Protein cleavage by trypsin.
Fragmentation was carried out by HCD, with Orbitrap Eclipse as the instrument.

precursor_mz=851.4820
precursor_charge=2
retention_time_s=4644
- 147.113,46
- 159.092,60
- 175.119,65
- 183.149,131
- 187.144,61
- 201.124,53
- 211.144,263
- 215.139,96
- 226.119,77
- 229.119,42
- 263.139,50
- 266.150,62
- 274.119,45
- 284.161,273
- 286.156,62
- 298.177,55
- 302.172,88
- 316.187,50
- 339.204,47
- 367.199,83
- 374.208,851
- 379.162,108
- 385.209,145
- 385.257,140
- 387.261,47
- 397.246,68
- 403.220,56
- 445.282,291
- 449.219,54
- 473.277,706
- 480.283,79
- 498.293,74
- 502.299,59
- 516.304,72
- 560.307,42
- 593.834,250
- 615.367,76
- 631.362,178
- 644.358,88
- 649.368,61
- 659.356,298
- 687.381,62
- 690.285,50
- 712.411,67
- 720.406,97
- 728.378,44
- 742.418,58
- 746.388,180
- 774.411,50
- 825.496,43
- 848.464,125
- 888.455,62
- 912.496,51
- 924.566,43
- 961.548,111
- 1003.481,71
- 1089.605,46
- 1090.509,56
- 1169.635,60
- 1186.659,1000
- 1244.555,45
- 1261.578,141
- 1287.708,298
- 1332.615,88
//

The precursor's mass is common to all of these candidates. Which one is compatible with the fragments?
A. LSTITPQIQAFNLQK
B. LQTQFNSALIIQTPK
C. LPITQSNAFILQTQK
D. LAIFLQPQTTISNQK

A; LSTITPQIQAFNLQK. Matched b and y ions: 14 for A, 2 for B, 2 for C and 2 for D.

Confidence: near certain, 99%
Explained peaks:
y1 147.113
b2 201.124
b3-H2O 284.161
int(TIT-H2O) 298.177
b3 302.172
int(TIT) 316.187
int(PQI) 339.204
b4-H2O 397.246
int(STIT) 403.220
b5-H2O 498.293
y4 502.299
b5 516.304
y10(2+) 593.834
y11(2+) 644.358
y5 649.368
y6 720.406
y13-H2O(2+) 742.418
y7 848.464
y8 961.548
y9 1089.605
y10-NH3 1169.635
y10 1186.659
y11 1287.708
Likely interfering peptide: EQFGNNPFSSLAGNSDNSSSQPLR (3+), giving y1 175.119, y3 385.257, y6 687.381, b6 690.285, y7 774.411, y8 888.455, y9 1003.481, y10 1090.509, y12 1261.578, y13 1332.615